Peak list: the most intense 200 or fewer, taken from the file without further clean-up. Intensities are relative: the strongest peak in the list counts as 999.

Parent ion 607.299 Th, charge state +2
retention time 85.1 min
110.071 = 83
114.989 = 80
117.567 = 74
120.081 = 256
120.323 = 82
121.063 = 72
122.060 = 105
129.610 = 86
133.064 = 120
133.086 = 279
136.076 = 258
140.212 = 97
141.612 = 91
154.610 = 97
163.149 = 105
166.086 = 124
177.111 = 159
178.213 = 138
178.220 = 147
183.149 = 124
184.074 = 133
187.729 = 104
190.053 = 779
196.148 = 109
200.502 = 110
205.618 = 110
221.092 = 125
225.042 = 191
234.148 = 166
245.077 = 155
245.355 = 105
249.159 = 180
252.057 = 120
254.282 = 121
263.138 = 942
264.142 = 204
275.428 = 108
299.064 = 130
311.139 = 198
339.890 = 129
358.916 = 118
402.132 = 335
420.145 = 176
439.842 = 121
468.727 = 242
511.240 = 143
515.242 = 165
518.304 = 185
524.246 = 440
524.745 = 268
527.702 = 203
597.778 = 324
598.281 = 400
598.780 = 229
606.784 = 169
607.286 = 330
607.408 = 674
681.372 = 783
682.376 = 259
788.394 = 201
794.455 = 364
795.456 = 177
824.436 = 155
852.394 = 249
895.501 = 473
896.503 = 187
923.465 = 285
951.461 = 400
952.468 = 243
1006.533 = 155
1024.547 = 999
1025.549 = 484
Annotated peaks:
  120.081 imm(F)
  136.076 imm(Y)
  166.086 y1+
  190.053 b1+
  263.138 y2+
  264.142 y2+ isotope
  402.132 b3-H2O+
  420.145 b3+
  518.304 y4+
  681.372 y5+
  682.376 y5+ isotope
  788.394 b6-CH4SO+
  794.455 y6+
  795.456 y6+ isotope
  852.394 b6+
  895.501 y7+
  896.503 y7+ isotope
  923.465 a7+
  951.461 b7+
  952.468 b7+ isotope
  1006.533 y8-H2O+
  1024.547 y8+
  1025.549 y8+ isotope
Candidate: (ac)-M(ox)ETLYRVPF 0.99
PTMs: acetylation on the N-terminus and oxidation on M1
Elemental formula: C56H84N12O16S
Theoretical neutral mass: 1212.5849 Da
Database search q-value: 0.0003
From protein: Oligosaccharyltransferase complex subunit OSTC (OSTC, Q9NRP0)
Residues: 1-9

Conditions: Species sampled: Homo sapiens. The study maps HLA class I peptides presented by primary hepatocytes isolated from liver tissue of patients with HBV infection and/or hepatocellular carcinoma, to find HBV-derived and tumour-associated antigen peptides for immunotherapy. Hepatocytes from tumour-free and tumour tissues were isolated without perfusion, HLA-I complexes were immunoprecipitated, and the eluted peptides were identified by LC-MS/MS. Sample details: extract: HLA-I bound peptides (immunoprecipitation). Enzyme field: none; sample not digested. Tandem mass spectra were obtained on Orbitrap Fusion Lumos by means of HCD fragmentation.